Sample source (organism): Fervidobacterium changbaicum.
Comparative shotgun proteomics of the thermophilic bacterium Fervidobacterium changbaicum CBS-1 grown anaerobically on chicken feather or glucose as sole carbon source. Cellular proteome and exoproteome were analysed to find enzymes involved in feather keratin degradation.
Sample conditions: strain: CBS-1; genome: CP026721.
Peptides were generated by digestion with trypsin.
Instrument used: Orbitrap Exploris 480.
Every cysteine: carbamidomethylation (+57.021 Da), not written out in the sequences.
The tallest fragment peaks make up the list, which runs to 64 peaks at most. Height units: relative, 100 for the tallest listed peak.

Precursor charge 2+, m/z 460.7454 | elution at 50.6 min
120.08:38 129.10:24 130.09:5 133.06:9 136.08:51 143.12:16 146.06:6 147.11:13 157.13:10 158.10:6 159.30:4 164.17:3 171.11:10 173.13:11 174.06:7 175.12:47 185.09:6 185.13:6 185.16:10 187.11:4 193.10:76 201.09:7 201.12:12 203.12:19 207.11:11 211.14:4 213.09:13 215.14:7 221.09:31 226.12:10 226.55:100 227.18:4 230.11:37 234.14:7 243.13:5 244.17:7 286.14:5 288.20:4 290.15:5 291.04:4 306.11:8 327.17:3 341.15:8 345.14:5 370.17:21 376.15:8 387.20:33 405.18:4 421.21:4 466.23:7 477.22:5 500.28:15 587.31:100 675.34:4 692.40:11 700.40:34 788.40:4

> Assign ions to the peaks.
175.12 (y1 +R) | 290.15 (y2 +D) | 387.20 (y3 +P) | 500.28 (y4 +L) | 587.31 (y5 +S) | 700.40 (y6 +I) | 221.09 (b2 +GY) | 421.21 (b4 +IS) | 370.17 (y3-NH3) | 193.10 (a2) | 173.13 (IS-CO internal) | 185.09 (PD-CO internal) | 201.12 (IS internal) | 211.14 (LP internal) | 213.09 (PD internal) | 136.08 (imm Y)

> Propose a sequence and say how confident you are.
GYISLPDR
ID confidence: 99%

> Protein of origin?
Aspartate carbamoyltransferase (pyrB, A0ABX5QUT0), residues 425 to 432.

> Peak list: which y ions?
y1, y2, y3, y4, y5 and y6.

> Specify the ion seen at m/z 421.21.
Peak at m/z 421.21, assigned b4: the first 4 residues (GYIS), charge 1+.